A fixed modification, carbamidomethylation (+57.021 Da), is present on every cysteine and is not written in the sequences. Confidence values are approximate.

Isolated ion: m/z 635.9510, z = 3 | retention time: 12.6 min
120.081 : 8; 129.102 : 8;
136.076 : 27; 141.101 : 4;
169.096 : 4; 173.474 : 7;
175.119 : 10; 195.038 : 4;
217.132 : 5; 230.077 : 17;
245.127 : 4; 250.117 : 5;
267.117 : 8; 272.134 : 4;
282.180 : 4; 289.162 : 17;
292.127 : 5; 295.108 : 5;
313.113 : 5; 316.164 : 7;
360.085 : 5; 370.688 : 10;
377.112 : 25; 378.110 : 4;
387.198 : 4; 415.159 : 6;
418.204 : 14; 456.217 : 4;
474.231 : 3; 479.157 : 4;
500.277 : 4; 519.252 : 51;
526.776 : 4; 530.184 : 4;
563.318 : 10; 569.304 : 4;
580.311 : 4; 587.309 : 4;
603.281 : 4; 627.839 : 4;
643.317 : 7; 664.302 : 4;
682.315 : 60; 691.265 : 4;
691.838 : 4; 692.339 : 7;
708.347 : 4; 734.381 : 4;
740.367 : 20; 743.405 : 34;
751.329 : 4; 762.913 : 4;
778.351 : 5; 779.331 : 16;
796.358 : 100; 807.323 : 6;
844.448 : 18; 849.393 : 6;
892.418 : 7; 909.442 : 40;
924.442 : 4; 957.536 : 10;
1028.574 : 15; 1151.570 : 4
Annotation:
  120.08 F immonium
  136.08 Y immonium
  175.12 y1
  230.08 b2
  272.13 y2-NH3
  289.16 y2
  292.13 FSG internal
  313.11 b3-CH4SO
  360.09 b3-NH3
  377.11 b3
  387.20 GSK[+114.0429] internal
  418.20 y3
  474.23 SGSK[+114.0429] internal
  519.25 y4
  664.30 y5-H2O
  682.32 y5
  691.27 b7-CH4SO
  691.84 y11(2+)
  692.34 y11(2+)+i
  778.35 y6-H2O
  779.33 y6-NH3
  796.36 y6
  892.42 y7-NH3
  909.44 y7
  1151.57 y8
Top candidate: DNM[+15.9949]FSGSK[+114.0429]INYTENR
Posterior probability: 0.99
Molecular formula: C78H120N24O30S; Calculated monoisotopic mass: 1904.8323 Da; Share of listed intensity explained: 62%; Bond coverage: 11 of 14; Measured neutral mass: 1904.831 Da

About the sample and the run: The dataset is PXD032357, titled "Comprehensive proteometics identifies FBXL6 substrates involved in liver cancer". Sample organism: Mus musculus. Sample conditions: material: liver tissue; health: hepatocellular carcinoma. Proteins were digested with trypsin. The mass spectrometer used was Orbitrap Fusion, with HCD as the fragmentation method.